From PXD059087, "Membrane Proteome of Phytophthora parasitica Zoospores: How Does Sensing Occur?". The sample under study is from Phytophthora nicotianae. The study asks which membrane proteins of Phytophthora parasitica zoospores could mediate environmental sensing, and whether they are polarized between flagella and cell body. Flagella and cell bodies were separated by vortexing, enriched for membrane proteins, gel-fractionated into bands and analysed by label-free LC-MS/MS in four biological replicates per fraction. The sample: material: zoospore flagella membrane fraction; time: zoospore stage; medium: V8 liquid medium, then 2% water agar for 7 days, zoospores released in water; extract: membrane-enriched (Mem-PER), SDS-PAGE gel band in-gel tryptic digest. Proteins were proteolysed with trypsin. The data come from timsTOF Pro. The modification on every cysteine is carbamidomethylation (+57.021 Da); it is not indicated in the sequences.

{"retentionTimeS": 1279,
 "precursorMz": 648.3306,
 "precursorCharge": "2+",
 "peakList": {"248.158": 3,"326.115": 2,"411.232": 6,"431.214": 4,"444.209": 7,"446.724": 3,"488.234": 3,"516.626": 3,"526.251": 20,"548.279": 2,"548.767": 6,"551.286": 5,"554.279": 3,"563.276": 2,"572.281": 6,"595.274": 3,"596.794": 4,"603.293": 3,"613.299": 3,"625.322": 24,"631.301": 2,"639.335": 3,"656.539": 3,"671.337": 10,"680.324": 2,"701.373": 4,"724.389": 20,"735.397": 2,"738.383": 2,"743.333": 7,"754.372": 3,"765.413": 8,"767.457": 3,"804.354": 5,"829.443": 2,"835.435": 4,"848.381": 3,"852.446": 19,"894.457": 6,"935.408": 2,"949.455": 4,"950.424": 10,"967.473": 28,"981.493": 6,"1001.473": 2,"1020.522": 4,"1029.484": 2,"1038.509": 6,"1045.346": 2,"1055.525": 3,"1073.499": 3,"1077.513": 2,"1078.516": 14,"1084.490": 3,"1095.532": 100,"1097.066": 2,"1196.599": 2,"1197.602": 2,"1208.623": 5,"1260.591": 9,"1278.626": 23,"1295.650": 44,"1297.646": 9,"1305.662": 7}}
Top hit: SLGADQVVDYTK
ID confidence: almost certain, 99%
Formula: C56H90N14O21 | Calculated mass: 1294.6405 Da | Neutral mass: 1294.647 Da
Peak assignments:
y2: 248.158
y4: 526.251
y5: 625.322
y6: 724.389
y7: 852.446
y8: 967.473
y9: 1038.509
y10: 1095.532
y11: 1208.623
b5: 444.209
b7: 671.337
y8-H2O: 949.455
y10-H2O: 1077.513
y10-NH3: 1078.516
parent: 1295.650
Likely interfering peptide: VVDSETIQEFK/2 at m/z 647.83, with y4 551.286, y6 765.413, y7 894.457, y8 981.493, b9 1001.473